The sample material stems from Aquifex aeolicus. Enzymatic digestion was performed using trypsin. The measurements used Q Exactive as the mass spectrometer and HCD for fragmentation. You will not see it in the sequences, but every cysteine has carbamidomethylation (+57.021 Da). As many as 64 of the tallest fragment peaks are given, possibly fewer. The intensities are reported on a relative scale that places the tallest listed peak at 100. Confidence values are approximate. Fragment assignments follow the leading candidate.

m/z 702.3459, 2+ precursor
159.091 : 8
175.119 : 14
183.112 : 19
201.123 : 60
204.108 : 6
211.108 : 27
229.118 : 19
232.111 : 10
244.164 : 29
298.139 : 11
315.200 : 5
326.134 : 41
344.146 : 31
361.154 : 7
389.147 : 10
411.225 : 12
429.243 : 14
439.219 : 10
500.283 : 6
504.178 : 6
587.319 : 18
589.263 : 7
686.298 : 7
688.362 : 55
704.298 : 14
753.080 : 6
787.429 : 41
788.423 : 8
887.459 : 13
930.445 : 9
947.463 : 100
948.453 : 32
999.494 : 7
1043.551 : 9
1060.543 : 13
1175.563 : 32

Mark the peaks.
244.164,y2
315.200,y3
429.243,y4
500.283,y5
587.319,y6
688.362,y7
787.429,y8
947.463,y9
1060.543,y10
1175.563,y11
229.118,b2
344.146,b3
930.445,y9-NH3
211.108,b2-H2O
326.134,b3-H2O
439.219,b4-H2O
201.123,a2
361.154,CVT internal
389.147,DIC internal

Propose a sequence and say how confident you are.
{"EVDICVTSANAPK": 0.99}

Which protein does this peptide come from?
Quinolinate synthase (nadA, O67730), residues 136 to 148.

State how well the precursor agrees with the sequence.
Calculated m/z 702.3454 implies an error of +0.7 ppm.